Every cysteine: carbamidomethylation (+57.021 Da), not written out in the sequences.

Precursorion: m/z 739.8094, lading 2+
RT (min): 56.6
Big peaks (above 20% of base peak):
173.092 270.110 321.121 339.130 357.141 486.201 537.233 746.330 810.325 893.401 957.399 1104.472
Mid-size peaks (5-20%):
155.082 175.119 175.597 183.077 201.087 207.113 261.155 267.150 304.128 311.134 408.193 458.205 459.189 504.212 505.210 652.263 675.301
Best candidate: EASSFFASDEM[+15.9949]NK
Confidence: 99%
Other candidates: nothing close
Modified residues: oxidation on M11
Calculated monoisotopic mass: 1477.6031 Da
Bond coverage: 8 of 12
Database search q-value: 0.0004
Protein match: Delta carbonic anhydrase (deltaCA, W8VYH0)
Position in protein: 64-76
Precursor neutral mass: 1477.604 Da
Peak identities:
- y8, 957.399
- y7, 810.325
- y7-CH4SO, 746.330
- y8-CH4SO, 893.401
- b4-H2O, 357.141
- b3-H2O, 270.110
- a2, 173.092
- y9, 1104.472
- y4, 537.233
- b2, 201.087
- y2, 261.155
- y3, 408.193
- y5, 652.263
- b5-H2O, 504.212
- b2-H2O, 183.077

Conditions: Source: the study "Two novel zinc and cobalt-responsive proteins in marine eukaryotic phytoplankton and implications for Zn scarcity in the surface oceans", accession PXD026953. The study asks how marine diatoms respond at the proteome level to scarce zinc and cobalt, and identifies two Zn/Co responsive proteins (ZCRP-A and ZCRP-B). In this dataset, Thalassiosira pseudonana cultures grown with added zinc (no cobalt) or with a range of added cobalt (no zinc) were analysed by label-free global proteomics. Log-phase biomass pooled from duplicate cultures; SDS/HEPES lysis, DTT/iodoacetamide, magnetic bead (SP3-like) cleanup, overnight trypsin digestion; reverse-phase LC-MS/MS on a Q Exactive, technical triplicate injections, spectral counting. Conditions of this sample: organism: Thalassiosira pseudonana; strain: CCMP1335; material: whole cells; treatment: cobalt added (no zinc); time: log phase; medium: EDTA-buffered trace metal seawater medium. The protein sample was treated with trypsin for digestion. The spectra were recorded on Q Exactive.